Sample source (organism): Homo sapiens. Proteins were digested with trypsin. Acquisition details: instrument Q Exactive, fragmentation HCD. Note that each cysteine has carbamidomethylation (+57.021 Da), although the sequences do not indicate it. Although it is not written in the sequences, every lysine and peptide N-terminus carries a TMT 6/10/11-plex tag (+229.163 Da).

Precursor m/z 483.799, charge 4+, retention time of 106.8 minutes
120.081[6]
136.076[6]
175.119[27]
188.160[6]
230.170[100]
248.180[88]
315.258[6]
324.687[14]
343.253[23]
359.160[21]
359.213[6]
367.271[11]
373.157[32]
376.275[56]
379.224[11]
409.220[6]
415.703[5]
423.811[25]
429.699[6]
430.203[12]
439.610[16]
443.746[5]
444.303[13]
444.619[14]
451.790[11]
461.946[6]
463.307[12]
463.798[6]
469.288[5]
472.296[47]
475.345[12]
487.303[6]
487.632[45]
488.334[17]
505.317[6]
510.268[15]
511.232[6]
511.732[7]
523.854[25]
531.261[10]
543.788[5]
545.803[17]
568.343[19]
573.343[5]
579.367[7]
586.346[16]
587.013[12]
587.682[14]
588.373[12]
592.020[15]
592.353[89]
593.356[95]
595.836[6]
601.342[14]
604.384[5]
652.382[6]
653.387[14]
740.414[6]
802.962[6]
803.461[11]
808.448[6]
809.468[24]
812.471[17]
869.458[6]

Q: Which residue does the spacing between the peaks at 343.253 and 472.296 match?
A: Gap of 129.043 observed, consistent with residue mass 129.043 for glutamate (E).

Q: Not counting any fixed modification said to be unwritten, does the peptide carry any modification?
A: Negative.

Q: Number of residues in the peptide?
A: Length: 10 residues.

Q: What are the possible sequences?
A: {"LEEREAELKK": 0.99}

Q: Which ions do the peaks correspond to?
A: intact tag (230.170), a1 (315.258), b1 (343.253), y2²⁺ (367.271), y1 (376.275), b4²⁺ (379.224), y3²⁺ (423.811), b5²⁺ (443.746), a2 (444.303), y7³⁺ (444.619), b2 (472.296), y8³⁺ (487.632), y4²⁺ (488.334), y5²⁺ (523.854), b7²⁺ (543.788), a3 (573.343), y6-H2O²⁺ (579.367), y6²⁺ (588.373), b3 (601.342), b4-NH3 (740.414), b5-NH3 (869.458)

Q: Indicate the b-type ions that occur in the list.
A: b1, b2, b3, b4, b5 and b7.

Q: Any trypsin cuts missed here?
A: The sequence shows 2: after R4 and K9.